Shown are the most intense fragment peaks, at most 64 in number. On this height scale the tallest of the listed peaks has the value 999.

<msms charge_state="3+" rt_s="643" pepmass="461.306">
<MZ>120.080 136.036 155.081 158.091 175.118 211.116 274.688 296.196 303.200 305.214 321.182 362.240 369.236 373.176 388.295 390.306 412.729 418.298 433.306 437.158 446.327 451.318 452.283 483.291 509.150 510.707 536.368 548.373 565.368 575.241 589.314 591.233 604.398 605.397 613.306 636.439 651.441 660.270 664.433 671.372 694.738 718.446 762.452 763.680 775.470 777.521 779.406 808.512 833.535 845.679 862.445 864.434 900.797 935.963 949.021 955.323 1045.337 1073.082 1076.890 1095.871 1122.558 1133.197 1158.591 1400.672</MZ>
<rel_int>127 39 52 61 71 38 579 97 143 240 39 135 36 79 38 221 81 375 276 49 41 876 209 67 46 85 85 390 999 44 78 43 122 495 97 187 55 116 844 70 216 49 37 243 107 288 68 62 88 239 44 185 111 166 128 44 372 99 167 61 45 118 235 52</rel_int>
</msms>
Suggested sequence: [+304.2071]-IFVLGPK[+304.2071]
Chance of being right: 50%
Alternatives: [+304.2071]-IFVIGPK[+304.2071] (50%)
The I/L forms fit the peaks equally well.
Precursor neutral mass: 1380.896 Da
Assignments, assuming the first:
y1	451.318
y2	548.373
y2^2+	274.688
y3	605.397
y3^2+	303.200
b1	418.298
b2	565.368
b3	664.433
b4	777.521
y1-H2O	433.306
a1	390.306
a3	636.439
GP internal	155.081
imm F	120.080
intact tag	305.214

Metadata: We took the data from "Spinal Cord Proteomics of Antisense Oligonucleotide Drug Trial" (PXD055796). Source species: Homo sapiens. The sample: run type: fraction series; material: spinal cord tissue; extract: high-pH reversed-phase peptide fraction; fraction: 54. The protease used was trypsin. The measurements used Orbitrap Astral as the mass spectrometer and HCD for fragmentation.